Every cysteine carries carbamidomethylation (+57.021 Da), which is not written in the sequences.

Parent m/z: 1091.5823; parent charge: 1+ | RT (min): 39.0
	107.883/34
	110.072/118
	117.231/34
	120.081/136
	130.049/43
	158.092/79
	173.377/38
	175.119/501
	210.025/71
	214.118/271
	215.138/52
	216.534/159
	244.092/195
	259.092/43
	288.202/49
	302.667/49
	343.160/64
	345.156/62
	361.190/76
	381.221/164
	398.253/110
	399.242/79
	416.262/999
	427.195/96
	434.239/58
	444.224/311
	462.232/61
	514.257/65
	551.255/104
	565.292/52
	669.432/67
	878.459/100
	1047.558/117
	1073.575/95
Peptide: VNFTVDQIR, very high, 99%
Mods: none | Elemental formula: C48H78N14O15 | Error: -1.9 ppm | Bond coverage: 6 of 8 | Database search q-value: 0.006 | Protein match: Elongation factor 2 (Eef2, P58252) | Residues: 2-10 | Measured neutral mass: 1090.575 Da
Assigned peaks: {"y_1": 175.119, "y_2": 288.202, "y_3": 416.262, "y_7": 878.459, "b_2": 214.118, "b_3": 361.190, "b_4": 462.232, "y_3-H2O": 398.253, "y_4-NH3": 514.257, "b_4-H2O": 444.224, "a_4": 434.239, "p-H2O": 1073.575, "int. DQ": 244.092, "int. VDQ": 343.160, "imm. F": 120.081}

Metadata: Species of origin: Mus musculus. Proteolysis was carried out with trypsin. Instrument used: Q Exactive HF.